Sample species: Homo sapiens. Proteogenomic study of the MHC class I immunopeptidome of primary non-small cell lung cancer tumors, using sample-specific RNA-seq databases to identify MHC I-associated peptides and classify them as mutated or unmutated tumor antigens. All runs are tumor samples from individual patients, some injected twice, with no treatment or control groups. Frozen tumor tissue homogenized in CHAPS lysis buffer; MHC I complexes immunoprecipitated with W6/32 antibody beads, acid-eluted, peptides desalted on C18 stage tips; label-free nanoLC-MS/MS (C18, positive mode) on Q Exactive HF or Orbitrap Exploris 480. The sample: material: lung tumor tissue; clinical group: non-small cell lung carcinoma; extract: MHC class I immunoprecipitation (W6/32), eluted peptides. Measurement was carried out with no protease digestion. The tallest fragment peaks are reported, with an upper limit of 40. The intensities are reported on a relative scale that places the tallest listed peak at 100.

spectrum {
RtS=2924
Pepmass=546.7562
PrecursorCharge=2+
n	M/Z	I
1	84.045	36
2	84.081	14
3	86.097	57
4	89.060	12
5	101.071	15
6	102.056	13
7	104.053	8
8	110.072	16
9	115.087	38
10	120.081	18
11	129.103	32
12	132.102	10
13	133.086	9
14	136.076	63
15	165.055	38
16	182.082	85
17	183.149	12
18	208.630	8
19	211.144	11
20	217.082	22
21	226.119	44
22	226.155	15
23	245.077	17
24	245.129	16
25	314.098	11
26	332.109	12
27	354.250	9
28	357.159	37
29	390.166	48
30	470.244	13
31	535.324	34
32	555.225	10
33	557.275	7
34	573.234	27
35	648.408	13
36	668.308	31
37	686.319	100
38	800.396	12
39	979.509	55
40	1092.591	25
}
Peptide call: IPMQSEPQY
Assignment confidence: 99%
PTMs: none
Formula: C48H73N11O16S
Monoisotopic mass: 1091.4957 Da
Explained intensity: 60%
Bonds covered: 5 of 8
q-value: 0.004
From protein: Protein angel homolog 1 (ANGEL1, Q9UNK9)
Position in protein: 150-158
Species: Homo sapiens
Measured neutral mass: 1091.498 Da
Stretches of unproven order: I1-P2, M3-Q4, P7-Q8
Assigned peaks: 84.05 = immonium E-H2O, 86.10 = immonium L/I, 101.07 = immonium Q, 102.06 = immonium E, 104.05 = immonium M, 136.08 = immonium Y, 182.08 = y1, 183.15 = a2, 211.14 = b2, 217.08 = internal SE, 226.12 = internal PQ, 357.16 = internal PMQ, 390.17 = y3-NH3, 470.24 = b4, 557.28 = b5, 573.23 = internal PMQSE, 668.31 = b6-H2O, 686.32 = b6